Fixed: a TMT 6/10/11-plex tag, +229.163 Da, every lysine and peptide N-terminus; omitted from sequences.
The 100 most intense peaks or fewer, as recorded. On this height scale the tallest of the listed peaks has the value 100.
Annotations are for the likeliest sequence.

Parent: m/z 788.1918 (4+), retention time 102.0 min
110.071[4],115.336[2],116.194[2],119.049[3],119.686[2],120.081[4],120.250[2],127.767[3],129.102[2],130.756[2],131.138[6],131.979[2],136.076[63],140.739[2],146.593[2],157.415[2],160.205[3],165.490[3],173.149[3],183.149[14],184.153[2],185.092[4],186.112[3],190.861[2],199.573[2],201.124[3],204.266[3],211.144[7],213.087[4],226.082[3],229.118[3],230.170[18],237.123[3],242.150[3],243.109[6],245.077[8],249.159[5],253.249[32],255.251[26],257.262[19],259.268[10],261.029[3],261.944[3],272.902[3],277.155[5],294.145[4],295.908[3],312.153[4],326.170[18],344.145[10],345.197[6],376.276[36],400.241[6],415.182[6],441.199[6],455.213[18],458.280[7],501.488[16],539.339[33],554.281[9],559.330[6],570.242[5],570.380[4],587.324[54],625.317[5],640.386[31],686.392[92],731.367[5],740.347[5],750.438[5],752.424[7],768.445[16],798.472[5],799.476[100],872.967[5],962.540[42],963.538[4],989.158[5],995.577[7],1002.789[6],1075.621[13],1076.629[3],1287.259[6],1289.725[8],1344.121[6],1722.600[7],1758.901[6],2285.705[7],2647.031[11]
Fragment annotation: 376.276 y1 +K; 539.339 y2 +Y; 640.386 y3 +T; 768.445 y4 +Q; 995.577 y6 +NL; 345.197 b1 +D; 458.280 b2 +I; 587.324 b3 +E; 686.392 b4 +V; 799.476 b5 +L; 962.540 b6 +Y; 1075.621 b7 +L; 1289.725 b9 +VD; 750.438 y4-H2O; 559.330 a3; 183.149 internal-PI-CO; 185.092 internal-DP-CO; 201.124 internal-EV-CO; 211.144 internal-PI; 213.087 internal-DP; 229.118 internal-EV; 242.150 internal-IQ; 243.109 internal-QN; 245.077 internal-DE; 249.159 internal-LY-CO; 277.155 internal-LY; 312.153 internal-VDP; 326.170 internal-DPI; 344.145 internal-DEV; 415.182 internal-DEVA; 441.199 internal-DPID; 455.213 internal-PIDE; 554.281 internal-PIDEV; 625.317 internal-PIDEVA; 136.076 imm. Y; 230.170 tag ion; 131.138 tag reporter; 184.153 internal-PI-CO 13C; 963.538 b6 13C; 1076.629 b7 13C
Matches:
#1 DIEVLYLVDPIDEVAIQNLQTYK, confident
PTMs: only the fixed ones | Molecular formula: C139[13C]8H235N29[15N]2O44 | Monoisotopic mass: 3148.7313 Da | Precursor error: +2.1 ppm | Share of listed intensity explained: 72% | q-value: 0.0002 | Protein: Histidine kinase/HSP90-like ATPase domain-containing protein (KIW84_022757, A0A9D4YFN9) | Position in protein: 569-591 | Taxon: Pisum sativum | Neutral mass: 3148.738 Da | Order not fixed by the main ion series: V8-D9, P10-Q17, N18-L19

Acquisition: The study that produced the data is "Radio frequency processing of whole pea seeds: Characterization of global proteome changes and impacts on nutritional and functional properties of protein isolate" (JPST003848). The origin of the sample is Lathyrus oleraceus subsp. oleraceus. Sample details: material: seed protein isolate. Protease for the digest: trypsin. Instrument of acquisition: Q Exactive.